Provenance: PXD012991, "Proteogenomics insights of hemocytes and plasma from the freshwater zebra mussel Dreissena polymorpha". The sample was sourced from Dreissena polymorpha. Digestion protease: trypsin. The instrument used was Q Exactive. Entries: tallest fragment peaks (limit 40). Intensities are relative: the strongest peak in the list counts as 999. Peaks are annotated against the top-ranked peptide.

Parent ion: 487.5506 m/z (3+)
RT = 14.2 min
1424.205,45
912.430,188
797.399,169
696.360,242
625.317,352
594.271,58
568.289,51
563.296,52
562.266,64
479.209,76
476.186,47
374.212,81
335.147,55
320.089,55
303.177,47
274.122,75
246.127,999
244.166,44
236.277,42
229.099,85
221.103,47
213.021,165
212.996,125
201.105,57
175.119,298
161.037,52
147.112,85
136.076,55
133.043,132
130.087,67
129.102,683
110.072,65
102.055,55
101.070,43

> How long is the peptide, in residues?
The peptide is 14 residues long.

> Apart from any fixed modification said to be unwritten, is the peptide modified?
Yes. Mods: carbamidomethylation on C1 and oxidation on M5.

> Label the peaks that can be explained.
y1 +R = 175.119, y2 +Q = 303.177, y3 +A = 374.212, y5 +GH = 568.289, y6 +G = 625.317, y7 +A = 696.360, y8 +T = 797.399, y9 +D = 912.430, y12 2+ +AGM(ox) = 594.271, b2 +C(cam)I = 274.122, y12-CH4SO 2+ = 562.266, a1 = 133.043, a2 = 246.127, int GM(ox)D = 320.089, immonium Q = 101.070, immonium H = 110.072

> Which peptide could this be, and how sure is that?
C(cam)IAGM(ox)DTAGGHAQR
Reliability: secure, 99%

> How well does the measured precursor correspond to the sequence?
The theoretical value, m/z 487.5505, yields a relative error of +0.2 ppm.